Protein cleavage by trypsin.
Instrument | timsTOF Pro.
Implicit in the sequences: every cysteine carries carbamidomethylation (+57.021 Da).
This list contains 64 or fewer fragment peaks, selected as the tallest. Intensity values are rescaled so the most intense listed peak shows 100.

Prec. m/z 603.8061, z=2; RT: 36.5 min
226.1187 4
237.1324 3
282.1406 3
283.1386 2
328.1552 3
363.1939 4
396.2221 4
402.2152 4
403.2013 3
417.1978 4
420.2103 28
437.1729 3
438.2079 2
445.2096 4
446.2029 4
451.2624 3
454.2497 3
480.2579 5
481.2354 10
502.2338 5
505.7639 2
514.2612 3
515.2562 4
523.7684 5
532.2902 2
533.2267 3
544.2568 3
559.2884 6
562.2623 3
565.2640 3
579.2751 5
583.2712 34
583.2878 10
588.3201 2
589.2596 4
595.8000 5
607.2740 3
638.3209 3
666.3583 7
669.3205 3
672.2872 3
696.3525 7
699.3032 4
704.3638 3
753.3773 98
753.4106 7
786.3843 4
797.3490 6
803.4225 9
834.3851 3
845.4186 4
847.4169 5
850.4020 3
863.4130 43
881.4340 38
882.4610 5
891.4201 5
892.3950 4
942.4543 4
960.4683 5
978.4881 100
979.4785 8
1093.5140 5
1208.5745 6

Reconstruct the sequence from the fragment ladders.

For precursor m/z 603.8061 and charge 2+: neutral mass 1205.598 Da.

y ions, from the C-terminus, starting at water plus a proton (19.018):
y(n) 420.2103: +401.1925 = a gap (residues unknown)
y(n) 583.2712: +163.0609 = Y
y(n) 696.3525: +113.0813 = L/I
y(n) 753.3773: +57.0248 = G
y(n) 881.4340: +128.0567 = Q
y(n) 978.4881: +97.0541 = P
y(n) 1093.5140: +115.0259 = D
From the final y ion to the whole peptide (MH+): 113.09 = L/I

Putting the steps together: LDPQGLY<gap 401.1925>. This is not a full sequence. L = Leu or Ile.

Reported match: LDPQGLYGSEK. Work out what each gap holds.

GSEK weighs 401.191, for the gap of 401.1925.
Its calculated mass is 1205.593 Da, and the precursor gives 1205.598.

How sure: 0.99
Peaks accounted for: y4 = 420.2103, y5 = 583.2712, y6 = 696.3525, y7 = 753.3773, y8 = 881.4340, y9 = 978.4881, y10 = 1093.5140, y5-H2O = 565.2640, y9-H2O = 960.4683, y9-NH3(2+) = 481.2354, int PQ = 226.1187, int PQG = 283.1386, int PQGL = 396.2221, int PQGLY = 559.2884